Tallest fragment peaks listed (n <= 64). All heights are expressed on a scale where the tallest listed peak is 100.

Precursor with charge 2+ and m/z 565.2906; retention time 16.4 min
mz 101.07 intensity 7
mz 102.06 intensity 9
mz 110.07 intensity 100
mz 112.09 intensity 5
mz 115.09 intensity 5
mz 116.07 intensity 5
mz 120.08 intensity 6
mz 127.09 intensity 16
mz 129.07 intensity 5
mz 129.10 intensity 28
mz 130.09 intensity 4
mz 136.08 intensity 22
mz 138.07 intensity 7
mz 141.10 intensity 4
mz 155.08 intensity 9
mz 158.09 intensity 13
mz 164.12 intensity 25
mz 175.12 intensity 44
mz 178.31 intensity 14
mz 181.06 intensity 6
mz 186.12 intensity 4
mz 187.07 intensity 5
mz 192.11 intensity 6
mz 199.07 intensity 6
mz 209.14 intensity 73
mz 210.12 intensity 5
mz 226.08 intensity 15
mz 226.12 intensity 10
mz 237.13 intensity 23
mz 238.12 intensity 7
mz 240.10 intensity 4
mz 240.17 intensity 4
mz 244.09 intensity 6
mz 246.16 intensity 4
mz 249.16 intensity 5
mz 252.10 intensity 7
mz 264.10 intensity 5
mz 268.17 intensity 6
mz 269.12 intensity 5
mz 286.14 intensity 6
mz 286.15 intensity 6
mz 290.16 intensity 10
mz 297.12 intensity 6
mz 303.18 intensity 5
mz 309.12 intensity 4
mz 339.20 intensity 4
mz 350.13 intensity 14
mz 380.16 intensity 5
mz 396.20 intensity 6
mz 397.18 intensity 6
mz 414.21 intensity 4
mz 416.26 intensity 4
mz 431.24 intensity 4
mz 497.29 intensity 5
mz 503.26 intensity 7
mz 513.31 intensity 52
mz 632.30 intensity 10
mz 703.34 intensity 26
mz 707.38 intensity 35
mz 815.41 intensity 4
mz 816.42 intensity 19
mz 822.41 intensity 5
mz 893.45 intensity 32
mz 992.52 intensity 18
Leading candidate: HVADYIQQR
Chance of being right: 0.99
Also possible: none close
Monoisotopic mass: 1128.5676 Da | Matched intensity: 52% | Cleavages seen: 7 of 8 | Protein: alanine transaminase (O3P69_008912, A0AAW0TQA2) | Protein's organism: Scylla paramamosain | Residues the ladder does not order: Y5-I6
Ion assignments:
immonium H	110.07
a2	209.14
y1	175.12
y5	707.38
y7	893.45
b2	237.13
immonium Y	136.08
y8	992.52
int. ADY	350.13
y1-NH3	158.09
b3-H2O	290.16
immonium Q	101.07
y2-NH3	286.15
int. VAD	286.14
y6	822.41
immonium R-NH3	112.09
y2	303.18
int. AD	187.07
b7^2	414.21
y3	431.24

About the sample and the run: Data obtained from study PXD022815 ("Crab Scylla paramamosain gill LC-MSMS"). Sample source (organism): Scylla paramamosain. Proteolysis was carried out with trypsin. Fragmentation was carried out by HCD, with Orbitrap Fusion Lumos as the instrument.